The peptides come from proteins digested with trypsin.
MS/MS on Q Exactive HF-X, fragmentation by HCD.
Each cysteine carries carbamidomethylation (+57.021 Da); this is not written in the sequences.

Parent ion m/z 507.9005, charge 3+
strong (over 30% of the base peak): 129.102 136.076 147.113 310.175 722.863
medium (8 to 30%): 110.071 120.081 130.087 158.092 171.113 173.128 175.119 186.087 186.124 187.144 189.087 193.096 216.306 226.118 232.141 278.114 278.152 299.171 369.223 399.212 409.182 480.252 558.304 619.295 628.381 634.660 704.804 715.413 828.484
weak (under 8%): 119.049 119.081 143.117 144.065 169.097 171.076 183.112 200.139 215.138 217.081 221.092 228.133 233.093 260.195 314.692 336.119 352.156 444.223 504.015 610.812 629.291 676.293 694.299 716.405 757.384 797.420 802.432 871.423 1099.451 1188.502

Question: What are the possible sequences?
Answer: IGYDDSNKGFDYK, 99%

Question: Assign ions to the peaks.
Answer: 120.081 [imm. F]; 129.102 [y1-H2O]; 130.087 [y1-NH3]; 136.076 [imm. Y]; 143.117 [a2]; 147.113 [y1]; 171.113 [b2]; 310.175 [y2]; 336.119 [int(GYD)]; 629.291 [y5]; 676.293 [y11 2+]; 704.804 [y12 2+]; 757.384 [y6]; 871.423 [y7]; 1188.502 [y10]

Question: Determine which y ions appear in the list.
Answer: y1, y2, y5, y6, y7, y10, y11 and y12.